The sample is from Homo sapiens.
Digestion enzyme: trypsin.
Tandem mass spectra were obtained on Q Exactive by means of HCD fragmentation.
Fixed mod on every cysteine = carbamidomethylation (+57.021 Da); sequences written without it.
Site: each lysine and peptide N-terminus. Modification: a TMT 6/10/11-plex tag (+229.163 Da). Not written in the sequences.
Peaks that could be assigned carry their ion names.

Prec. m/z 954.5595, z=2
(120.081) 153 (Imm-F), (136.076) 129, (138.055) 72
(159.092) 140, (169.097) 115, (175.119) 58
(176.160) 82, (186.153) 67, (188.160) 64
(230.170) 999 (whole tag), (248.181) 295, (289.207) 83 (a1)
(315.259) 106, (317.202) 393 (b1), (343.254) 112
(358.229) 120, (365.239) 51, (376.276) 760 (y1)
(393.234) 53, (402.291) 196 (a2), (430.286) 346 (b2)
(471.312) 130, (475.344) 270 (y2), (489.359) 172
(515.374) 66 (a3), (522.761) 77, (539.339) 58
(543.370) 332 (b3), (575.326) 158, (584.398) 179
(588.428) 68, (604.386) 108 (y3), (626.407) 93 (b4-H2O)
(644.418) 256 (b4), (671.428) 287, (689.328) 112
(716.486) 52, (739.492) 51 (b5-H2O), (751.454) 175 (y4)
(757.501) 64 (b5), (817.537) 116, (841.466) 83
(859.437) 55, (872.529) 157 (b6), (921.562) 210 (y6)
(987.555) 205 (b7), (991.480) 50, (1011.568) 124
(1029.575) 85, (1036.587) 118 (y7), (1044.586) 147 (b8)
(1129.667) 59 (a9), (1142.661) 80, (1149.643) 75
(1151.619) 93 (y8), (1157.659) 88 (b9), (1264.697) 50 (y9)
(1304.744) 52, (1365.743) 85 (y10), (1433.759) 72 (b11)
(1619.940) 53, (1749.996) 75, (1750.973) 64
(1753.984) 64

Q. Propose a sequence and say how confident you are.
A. SILTIDDGIFEVK (prob. 0.99)

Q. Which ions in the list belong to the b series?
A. b1, b2, b3, b4, b5, b6, b7, b8, b9 and b11.

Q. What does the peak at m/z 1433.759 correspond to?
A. Peak at m/z 1433.759, assigned b11: the first 11 residues (SILTIDDGIFE), charge 1+.